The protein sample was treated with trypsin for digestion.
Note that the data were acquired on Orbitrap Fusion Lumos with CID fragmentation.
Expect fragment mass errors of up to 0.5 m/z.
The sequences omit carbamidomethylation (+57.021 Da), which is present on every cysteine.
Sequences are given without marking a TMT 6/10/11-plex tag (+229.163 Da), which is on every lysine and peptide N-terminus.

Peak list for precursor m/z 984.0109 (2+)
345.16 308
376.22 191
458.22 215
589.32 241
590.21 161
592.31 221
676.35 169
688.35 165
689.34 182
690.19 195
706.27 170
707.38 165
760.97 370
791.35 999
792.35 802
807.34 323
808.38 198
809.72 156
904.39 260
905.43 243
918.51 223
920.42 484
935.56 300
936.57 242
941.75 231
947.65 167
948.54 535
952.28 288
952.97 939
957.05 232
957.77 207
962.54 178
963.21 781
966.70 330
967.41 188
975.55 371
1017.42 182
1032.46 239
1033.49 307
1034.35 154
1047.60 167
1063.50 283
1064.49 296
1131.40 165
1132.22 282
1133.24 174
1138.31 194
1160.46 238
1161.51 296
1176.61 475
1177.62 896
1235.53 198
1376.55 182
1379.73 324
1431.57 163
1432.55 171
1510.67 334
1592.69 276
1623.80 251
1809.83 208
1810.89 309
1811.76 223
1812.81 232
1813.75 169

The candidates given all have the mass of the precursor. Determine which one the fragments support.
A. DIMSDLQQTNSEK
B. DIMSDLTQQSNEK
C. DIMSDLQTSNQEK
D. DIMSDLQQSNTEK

Answer: A

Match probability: 0.99
Ion assignments: 345.16: b1, 376.22: y1, 458.22: b2, 589.32: b3, 592.31: y3, 676.35: b4, 688.35: y4-H2O, 689.34: y4-NH3, 706.27: y4, 791.35: b5, 807.34: y5, 808.38: y5 iso1, 904.39: b6, 918.51: y6-NH3, 935.56: y6, 1032.46: b7, 1063.50: y7, 1160.46: b8, 1176.61: y8